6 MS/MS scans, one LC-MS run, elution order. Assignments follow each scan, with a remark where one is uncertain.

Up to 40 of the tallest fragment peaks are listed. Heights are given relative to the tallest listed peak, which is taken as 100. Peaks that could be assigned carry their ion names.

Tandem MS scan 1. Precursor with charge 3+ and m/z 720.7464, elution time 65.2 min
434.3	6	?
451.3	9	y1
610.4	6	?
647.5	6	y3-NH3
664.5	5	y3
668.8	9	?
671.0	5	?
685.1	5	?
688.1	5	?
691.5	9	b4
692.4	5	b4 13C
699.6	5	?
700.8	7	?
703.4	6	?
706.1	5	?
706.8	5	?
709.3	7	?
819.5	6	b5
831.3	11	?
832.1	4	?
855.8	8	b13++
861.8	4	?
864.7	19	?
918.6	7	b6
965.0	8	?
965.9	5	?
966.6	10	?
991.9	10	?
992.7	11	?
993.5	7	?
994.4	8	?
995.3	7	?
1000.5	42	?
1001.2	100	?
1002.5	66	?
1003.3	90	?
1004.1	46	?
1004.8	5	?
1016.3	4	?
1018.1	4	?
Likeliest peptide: (+304.21)-ETGVQVYNSLTGRK(+304.21)
Probability correct: 90%
PTMs: a TMTpro tag on the N-terminus and a TMTpro tag on K14 | Source protein: Probable cysteine--tRNA ligase, mitochondrial (CARS2, Q9HA77)

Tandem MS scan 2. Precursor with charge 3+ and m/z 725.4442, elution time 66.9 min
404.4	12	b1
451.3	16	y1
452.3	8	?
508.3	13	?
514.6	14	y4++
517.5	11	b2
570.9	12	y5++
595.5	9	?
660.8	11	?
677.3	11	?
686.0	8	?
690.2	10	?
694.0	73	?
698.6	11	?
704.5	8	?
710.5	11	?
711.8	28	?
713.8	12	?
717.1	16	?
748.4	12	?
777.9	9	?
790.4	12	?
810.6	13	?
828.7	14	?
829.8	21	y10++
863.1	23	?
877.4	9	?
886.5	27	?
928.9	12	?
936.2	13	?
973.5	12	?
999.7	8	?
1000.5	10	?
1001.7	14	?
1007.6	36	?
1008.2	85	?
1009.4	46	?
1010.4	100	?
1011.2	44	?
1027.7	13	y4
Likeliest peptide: (+304.21)-VLGTTEEISGK(+304.21)K(+304.21)
Probability correct: 70%
Other candidates: (+304.21)-FGGSRAGPLSGK(+304.21)K(+304.21) (15%)

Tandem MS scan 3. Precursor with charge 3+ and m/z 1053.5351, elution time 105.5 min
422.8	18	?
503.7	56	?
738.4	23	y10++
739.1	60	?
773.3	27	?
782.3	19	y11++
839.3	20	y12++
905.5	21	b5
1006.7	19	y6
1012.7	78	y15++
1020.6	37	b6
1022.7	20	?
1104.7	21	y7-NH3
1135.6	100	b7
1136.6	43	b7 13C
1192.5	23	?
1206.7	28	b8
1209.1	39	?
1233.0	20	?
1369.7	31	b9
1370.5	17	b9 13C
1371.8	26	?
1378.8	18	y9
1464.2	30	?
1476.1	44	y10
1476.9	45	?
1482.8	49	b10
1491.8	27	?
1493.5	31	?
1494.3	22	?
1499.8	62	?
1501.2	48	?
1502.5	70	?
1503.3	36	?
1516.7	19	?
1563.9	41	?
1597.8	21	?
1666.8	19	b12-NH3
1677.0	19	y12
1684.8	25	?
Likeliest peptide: (+304.21)-LEENDDDAYLNSPWADNTALK(+304.21)R
Probability correct: 99%
PTMs: a TMTpro tag on the N-terminus and a TMTpro tag on K21 | Source protein: Cilia- and flagella-associated protein 298 (CFAP298, P57076)

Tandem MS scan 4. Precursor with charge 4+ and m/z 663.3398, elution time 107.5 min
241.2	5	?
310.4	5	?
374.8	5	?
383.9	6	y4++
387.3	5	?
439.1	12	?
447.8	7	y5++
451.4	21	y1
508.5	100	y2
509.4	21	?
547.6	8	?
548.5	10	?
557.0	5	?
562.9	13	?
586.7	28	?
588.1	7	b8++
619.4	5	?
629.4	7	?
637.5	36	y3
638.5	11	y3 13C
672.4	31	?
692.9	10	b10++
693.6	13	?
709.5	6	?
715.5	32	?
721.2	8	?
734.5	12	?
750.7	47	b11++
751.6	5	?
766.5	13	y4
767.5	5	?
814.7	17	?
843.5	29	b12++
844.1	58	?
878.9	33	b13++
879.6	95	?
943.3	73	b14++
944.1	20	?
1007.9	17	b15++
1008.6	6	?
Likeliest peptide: (+304.21)-FGNDGLHEPLDWAQEEGK(+304.21)
Probability correct: 99%
PTMs: a TMTpro tag on the N-terminus and a TMTpro tag on K18 | Source protein: Pseudouridylate synthase 1 homolog (PUS1, Q9Y606)

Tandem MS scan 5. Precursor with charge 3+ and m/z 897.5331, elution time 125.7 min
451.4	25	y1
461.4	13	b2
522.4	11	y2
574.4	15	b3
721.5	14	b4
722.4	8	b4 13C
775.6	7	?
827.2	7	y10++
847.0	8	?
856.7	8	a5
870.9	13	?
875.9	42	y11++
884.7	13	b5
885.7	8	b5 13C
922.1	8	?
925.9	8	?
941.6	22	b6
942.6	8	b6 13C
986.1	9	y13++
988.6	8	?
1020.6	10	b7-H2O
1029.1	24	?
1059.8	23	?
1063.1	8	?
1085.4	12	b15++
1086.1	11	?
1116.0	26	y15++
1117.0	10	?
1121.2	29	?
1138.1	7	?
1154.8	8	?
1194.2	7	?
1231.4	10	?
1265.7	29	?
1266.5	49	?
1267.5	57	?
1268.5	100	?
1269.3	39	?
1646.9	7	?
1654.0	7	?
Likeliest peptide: (+304.21)-GVLFYGPPGC(+57.02)GK(+304.21)TLLAK(+304.21)
Probability correct: 99%
PTMs: a TMTpro tag on the N-terminus, carbamidomethylation on C10, a TMTpro tag on K12 and a TMTpro tag on K17 | Source protein: Transitional endoplasmic reticulum ATPase (VCP, P55072)

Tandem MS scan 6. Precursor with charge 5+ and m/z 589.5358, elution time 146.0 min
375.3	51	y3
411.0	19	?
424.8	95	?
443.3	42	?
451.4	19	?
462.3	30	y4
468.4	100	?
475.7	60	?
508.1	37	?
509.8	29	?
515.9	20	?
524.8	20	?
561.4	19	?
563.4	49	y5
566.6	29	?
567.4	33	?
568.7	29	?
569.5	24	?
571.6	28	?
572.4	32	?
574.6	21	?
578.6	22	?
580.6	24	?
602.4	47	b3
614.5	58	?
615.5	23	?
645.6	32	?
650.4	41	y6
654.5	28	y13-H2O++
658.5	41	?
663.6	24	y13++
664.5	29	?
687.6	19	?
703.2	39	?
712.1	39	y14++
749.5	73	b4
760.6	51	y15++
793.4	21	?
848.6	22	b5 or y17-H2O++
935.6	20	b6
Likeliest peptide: (+304.21)-TPVFVSPTPPPPPPPLPSALSTSSLR
Probability correct: 99%
PTMs: a TMTpro tag on the N-terminus | Source protein: Actin-binding protein WASF1 (WASF1, Q92558)

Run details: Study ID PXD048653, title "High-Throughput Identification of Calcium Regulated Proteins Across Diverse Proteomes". Sample from Homo sapiens. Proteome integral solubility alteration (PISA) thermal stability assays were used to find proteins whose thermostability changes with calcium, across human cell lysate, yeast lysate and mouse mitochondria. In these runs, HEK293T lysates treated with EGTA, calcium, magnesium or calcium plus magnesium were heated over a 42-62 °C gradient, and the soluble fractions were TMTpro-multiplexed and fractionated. Experimental condition: strain: HEK293T; material: cell lysate, soluble fraction after heating; treatment: thermal gradient 42-62 °C (PISA); fraction: 2. Protein digestion was performed with trypsin. Fragment spectra were generated by CID and measured on Orbitrap Eclipse. Low-resolution MS/MS; allow 0.5 m/z on fragment masses.